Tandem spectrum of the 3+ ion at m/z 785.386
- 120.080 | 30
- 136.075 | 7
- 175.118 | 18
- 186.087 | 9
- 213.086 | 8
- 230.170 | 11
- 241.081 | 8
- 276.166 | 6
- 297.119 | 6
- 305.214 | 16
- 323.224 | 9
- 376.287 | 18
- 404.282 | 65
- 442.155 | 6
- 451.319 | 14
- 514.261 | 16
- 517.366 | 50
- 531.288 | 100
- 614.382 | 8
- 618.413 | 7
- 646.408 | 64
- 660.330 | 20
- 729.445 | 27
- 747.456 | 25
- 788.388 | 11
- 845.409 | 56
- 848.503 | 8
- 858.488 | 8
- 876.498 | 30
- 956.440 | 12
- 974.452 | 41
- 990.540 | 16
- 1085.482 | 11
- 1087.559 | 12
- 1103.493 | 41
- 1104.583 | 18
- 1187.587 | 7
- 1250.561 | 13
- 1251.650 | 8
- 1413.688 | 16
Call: (+304.21)-VLETENNFEEGQEPSATR (99%)
Modifications: a TMTpro tag on the N-terminus
Explained intensity: 88%
Backbone bonds with an ion: 15 of 17
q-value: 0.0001
Peak assignments: {"531.288": "y_5", "404.282": "b_1", "646.408": "b_3", "845.409": "y_8", "517.366": "b_2", "974.452": "y_9", "1103.493": "y_10", "120.080": "F immonium", "876.498": "b_5", "729.445": "b_4-H2O", "747.456": "b_4", "660.330": "y_6", "175.118": "y_1", "376.287": "a_1", "1104.583": "b_7", "990.540": "b_6", "305.214": "tag ion", "514.261": "y_5-NH3", "1250.561": "y_11", "1087.559": "b_7-NH3", "956.440": "y_9-H2O", "1085.482": "y_10-H2O", "788.388": "y_7", "186.087": "int(GQ)", "848.503": "a_5", "858.488": "b_5-H2O", "1251.650": "b_8", "618.413": "a_3", "276.166": "y_2"}

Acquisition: The sample originates from Mus musculus. Sample conditions: material: chondrocytes; extract: total protein (unenriched); fraction: 11. The protein sample was treated with trypsin for digestion. Acquisition was done on Orbitrap Fusion Lumos.